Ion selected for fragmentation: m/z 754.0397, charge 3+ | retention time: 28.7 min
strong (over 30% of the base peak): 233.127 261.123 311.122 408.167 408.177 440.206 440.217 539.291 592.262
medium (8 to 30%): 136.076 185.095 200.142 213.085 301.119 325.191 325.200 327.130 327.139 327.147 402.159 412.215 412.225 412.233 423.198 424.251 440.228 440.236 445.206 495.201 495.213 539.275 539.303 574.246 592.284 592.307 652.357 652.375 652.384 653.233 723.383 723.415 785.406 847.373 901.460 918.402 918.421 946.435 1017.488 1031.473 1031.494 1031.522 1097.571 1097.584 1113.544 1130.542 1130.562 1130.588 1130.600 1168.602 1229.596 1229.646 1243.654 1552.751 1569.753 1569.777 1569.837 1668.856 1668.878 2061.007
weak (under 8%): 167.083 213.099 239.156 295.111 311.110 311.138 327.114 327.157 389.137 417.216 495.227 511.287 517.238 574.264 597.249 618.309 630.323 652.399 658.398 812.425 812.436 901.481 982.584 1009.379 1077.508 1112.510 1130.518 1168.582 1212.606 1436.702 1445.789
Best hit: DPNIVIAKMDATANDVPSPYE
Probability correct: 99%
Not ruled out: none found
Bonds covered: 13 of 20
Protein: Protein disulfide-isomerase A3 (PDIA3, P30101)
Position in protein: 426-446
Organism: Homo sapiens
Order not shown by the fragments: D1-P2, K8-D10, T12-D15, Y20-E21
Peaks accounted for: {"y2": 311.122, "y3": 408.177, "y4": 495.213, "y5": 592.262, "b2": 213.085, "b3": 327.130, "b4": 440.217, "b5": 539.275, "b6": 652.375, "b7": 723.415, "b10": 1097.571, "b11": 1168.602, "b15": 1569.753, "b15++": 785.406, "b16": 1668.856, "y5-H2O": 574.246, "b4-NH3": 423.198, "b14-H2O": 1436.702, "b15-NH3": 1552.751, "b18-NH3++": 918.421, "a2": 185.095, "a4": 412.215, "a5": 511.287, "precursor++": 1130.542, "int AND": 301.119, "int PNI": 325.191, "int TAND": 402.159, "int PNIV": 424.251, "int PSPY": 445.206, "immonium Y": 136.076}

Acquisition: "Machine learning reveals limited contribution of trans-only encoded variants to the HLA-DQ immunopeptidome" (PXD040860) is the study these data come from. Source organism: Homo sapiens. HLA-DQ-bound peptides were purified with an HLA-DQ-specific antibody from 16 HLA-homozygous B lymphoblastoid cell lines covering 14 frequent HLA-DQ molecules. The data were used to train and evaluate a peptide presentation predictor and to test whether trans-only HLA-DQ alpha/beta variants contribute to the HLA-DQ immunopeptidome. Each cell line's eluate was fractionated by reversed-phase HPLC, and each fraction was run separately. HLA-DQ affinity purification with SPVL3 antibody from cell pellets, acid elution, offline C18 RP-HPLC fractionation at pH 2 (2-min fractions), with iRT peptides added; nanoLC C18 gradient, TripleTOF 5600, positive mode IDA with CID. Sample conditions: run type: fraction series; strain: IHW09060; material: HLA-homozygous B lymphoblastoid cells; medium: RPMI with 15% fetal bovine serum and sodium pyruvate; extract: HLA-DQ-bound peptides (SPVL3 antibody affinity eluate); fraction: RP-HPLC fraction 23. Digestion protocol: none (no protease). Instrument of acquisition: TripleTOF 5600.